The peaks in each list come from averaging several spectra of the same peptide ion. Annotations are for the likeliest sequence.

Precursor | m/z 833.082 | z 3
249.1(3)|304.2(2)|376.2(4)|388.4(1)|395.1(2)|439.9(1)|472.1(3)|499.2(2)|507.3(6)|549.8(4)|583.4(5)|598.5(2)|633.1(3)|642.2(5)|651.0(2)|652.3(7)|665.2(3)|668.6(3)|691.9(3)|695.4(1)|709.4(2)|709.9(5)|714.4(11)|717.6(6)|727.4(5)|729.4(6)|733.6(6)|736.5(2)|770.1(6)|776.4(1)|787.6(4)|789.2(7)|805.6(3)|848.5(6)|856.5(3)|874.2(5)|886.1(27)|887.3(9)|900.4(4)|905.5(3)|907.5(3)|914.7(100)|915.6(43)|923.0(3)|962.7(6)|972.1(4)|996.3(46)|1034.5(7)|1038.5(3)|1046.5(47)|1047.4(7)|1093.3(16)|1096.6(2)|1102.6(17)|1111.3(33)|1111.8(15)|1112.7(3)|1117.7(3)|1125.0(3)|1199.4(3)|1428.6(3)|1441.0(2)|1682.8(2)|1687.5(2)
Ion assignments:
mz,ion
914.7,y17 2+
1046.5,y19 2+
996.3,y18 2+
1111.3,y20 2+
886.1,y16 2+
714.4,y13 2+
652.3,b5-H2O
848.5,y8
717.6,y7
507.3,b4
727.4,b6
549.8,y10 2+
856.5,b7-H2O
905.5,y17-H2O 2+
249.1,a2
Match: LYETYGFPVDLTHLMAEEAGIK
P(correct): 0.99
Other contenders: none
Mods: none
Calculated monoisotopic mass: 2496.2247 Da
Matched intensity: 56%
Bond coverage: 9 of 21
From protein: Alanine--tRNA ligase (ala1, O13914)
Protein positions: 422-443
Residues whose order the peaks leave open: L1-Y2, F7-V9, D10-T12, H13-L14, A16-K22

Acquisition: The sample was taken from Schizosaccharomyces pombe. Fragmentation was carried out by CID. Fragment tolerance: 0.5 m/z.